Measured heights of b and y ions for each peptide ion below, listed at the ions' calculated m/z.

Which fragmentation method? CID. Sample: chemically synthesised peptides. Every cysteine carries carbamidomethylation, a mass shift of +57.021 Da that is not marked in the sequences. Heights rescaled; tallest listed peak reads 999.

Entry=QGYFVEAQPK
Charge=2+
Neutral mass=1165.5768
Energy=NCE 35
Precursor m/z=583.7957
m/z          I(rel)       ion
186.087      20           b2+
244.166      220          y2+
349.151      170          b3+
372.224      100          y3+
409.724      70           y7++
443.261      290          y4+
491.256      70           y8++
496.219      60           b4+
519.766      10           y9++
572.304      999          y5+
595.287      20           b5+
671.372      450          y6+
724.330      30           b6+
795.367      30           b7+
818.441      370          y7+
923.426      90           b8+
981.504      90           y8+
1038.526     30           y9+

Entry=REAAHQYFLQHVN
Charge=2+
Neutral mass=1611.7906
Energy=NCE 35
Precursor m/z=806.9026
m/z          I(rel)       ion
286.151      10           b2+
369.188      50           y3+
428.225      30           b4+
497.247      30           y4+
558.783      20           b9++
565.284      60           b5+
593.294      10           y9++
610.331      40           y5+
622.812      60           b10++
691.342      699          b11++
693.343      150          b6+
740.876      999          b12++
757.399      50           y6+
856.406      60           b7+
920.462      40           y7+
1003.474     80           b8+
1048.521     20           y8+
1116.558     120          b9+
1185.580     30           y9+
1244.617     230          b10+

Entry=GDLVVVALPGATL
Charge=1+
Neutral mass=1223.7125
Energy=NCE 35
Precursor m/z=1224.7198
m/z          I(rel)       ion
458.261      160          y5+
484.277      30           b5+
571.345      140          y6+
583.345      30           b6+
642.382      50           y7+
654.382      150          b7+
741.451      50           y8+
767.466      999          b8+
840.519      10           y9+
864.519      40           b9+
921.540      50           b10+
992.578      420          b11+
1052.671     10           y11+
1093.625     480          b12+
1167.698     30           y12+

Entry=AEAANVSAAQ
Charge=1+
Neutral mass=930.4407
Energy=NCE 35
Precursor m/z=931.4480
m/z          I(rel)       ion
376.183      20           y4+
457.204      20           b5+
475.251      20           y5+
556.273      200          b6+
589.294      60           y6+
643.305      140          b7+
660.331      40           y7+
714.342      420          b8+
731.368      90           y8+
785.379      999          b9+
860.411      30           y9+

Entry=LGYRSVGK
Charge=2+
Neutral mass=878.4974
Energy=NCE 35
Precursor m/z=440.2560
m/z          I(rel)       ion
147.113      180          y1+
171.113      100          b2+
204.134      370          y2+
303.203      70           y3+
334.176      30           b3+
338.692      10           b6++
355.203      330          y6++
367.203      20           b7++
383.714      929          y7++
390.235      150          y4+
490.277      120          b4+
546.336      140          y5+
577.309      120          b5+
676.378      969          b6+
709.399      270          y6+
733.399      999          b7+
766.421      450          y7+

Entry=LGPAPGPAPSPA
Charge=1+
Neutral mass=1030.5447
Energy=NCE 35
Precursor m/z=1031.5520
m/z          I(rel)       ion
339.203      30           b4+
436.255      20           b5+
442.230      30           y5+
590.330      50           b7+
596.304      999          y7+
661.367      10           b8+
693.357      20           y8+
764.394      110          y9+
845.452      40           b10+
942.504      320          b11+

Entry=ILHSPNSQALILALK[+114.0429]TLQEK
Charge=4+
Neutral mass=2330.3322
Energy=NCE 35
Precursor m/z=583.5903
m/z          I(rel)       ion
227.175      40           b2+
276.155      80           y2+
287.499      10           y6+++
309.676      50           y5++
331.685      100          b6++
364.234      40           b3+
375.201      140          b7++
386.568      60           y9+++
404.214      130          y3+
424.262      20           y10+++
430.745      420          y6++
439.230      180          b8++
451.266      60           b4+
461.957      50           y11+++
474.749      200          b9++
485.636      30           y12+++
487.287      220          y7++
517.298      180          y4+
522.806      659          y8++
528.322      80           y13+++
531.291      150          b10++
548.319      20           b5+
557.333      180          y14+++
572.005      80           b15+++
587.833      90           b11++
595.347      40           y15+++
605.688      30           b16+++
618.346      420          y5+
627.698      50           y16+++
635.890      539          y10++
643.382      20           b17+++
644.375      130          b12++
656.709      60           y17+++
662.362      230          b6+
679.893      120          b13++
686.069      20           b18+++
692.432      440          y11++
702.395      80           y18+++
727.951      849          y12++
729.083      999          b19+++
736.435      70           b14++
740.090      80           y19+++
749.394      60           b7+
791.980      210          y13++
835.496      220          y14++
857.504      20           b15++
860.484      200          y6+
877.453      50           b8+
892.517      10           y15++
908.028      10           b16++
948.490      70           b9+
973.568      70           y7+
1044.605     80           y8+
1053.089     10           y18++
1061.574     40           b10+
1157.689     20           y9+
1174.658     10           b11+

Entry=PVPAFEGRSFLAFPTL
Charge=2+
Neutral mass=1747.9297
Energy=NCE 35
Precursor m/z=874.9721
m/z          I(rel)       ion
330.202      615          y3+
477.271      384          y4+
512.287      22           b5+
548.308      55           y5+
601.322      55           b11++
636.840      66           b12++
641.329      44           b6+
661.392      88           y6+
698.351      11           b7+
710.375      296          b13++
758.901      154          b14++
776.912      472          y14++
808.460      33           y7+
809.425      241          b15++
826.446      22           y15++
854.452      77           b8+
941.484      33           b9+
1051.594     11           y9+
1088.552     88           b10+
1108.615     66           y10+
1201.636     263          b11+
1237.658     33           y11+
1272.674     571          b12+
1384.726     22           y12+
1419.742     999          b13+
1552.816     44           y14+

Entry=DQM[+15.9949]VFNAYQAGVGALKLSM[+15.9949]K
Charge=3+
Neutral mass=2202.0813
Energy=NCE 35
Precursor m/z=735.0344
m/z          I(rel)       ion
244.093      60           b2+
391.128      120          b3+
432.255      20           y8++
490.197      80           b4+
494.264      20           y4+
510.300      10           y10++
545.818      10           y11++
609.847      50           y12++
622.359      20           y5+
637.265      40           b5+
691.379      170          y13++
726.898      120          y14++
783.919      340          y15++
806.480      20           y7+
822.345      30           b7+
857.453      999          y16++
863.502      40           y8+
906.987      549          y17++
911.961      10           b17++
955.477      10           b18++
980.505      589          y18++
985.408      10           b8+
1019.592     20           y10+
1028.995     20           b19++

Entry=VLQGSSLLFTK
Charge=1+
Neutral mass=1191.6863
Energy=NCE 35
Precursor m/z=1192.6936
m/z          I(rel)       ion
341.218      20           b3+
395.229      360          y3+
398.240      50           b4+
485.272      100          b5+
508.313      829          y4+
572.304      90           b6+
621.397      480          y5+
685.388      330          b7+
708.429      480          y6+
795.461      220          y7+
798.472      569          b8+
852.483      999          y8+
945.540      410          b9+
980.541      350          y9+
1046.588     270          b10+
1093.625     130          y10+

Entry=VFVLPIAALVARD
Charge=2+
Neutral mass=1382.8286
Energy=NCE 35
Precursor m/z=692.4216
m/z          I(rel)       ion
247.144      20           b2+
290.146      40           y2+
346.213      10           b3+
361.183      80           y3+
459.297      240          b4+
460.251      100          y4+
463.277      60           y9++
519.819      30           y10++
556.349      20           b5+
569.353      20           y11++
573.336      30           y5+
625.903      220          b12++
642.887      10           y12++
644.373      60           y6+
669.433      40           b6+
715.410      30           y7+
740.471      30           b7+
811.508      30           b8+
828.494      20           y8+
924.592      50           b9+
925.547      999          y9+
1023.660     40           b10+
1038.631     30           y10+
1094.697     20           b11+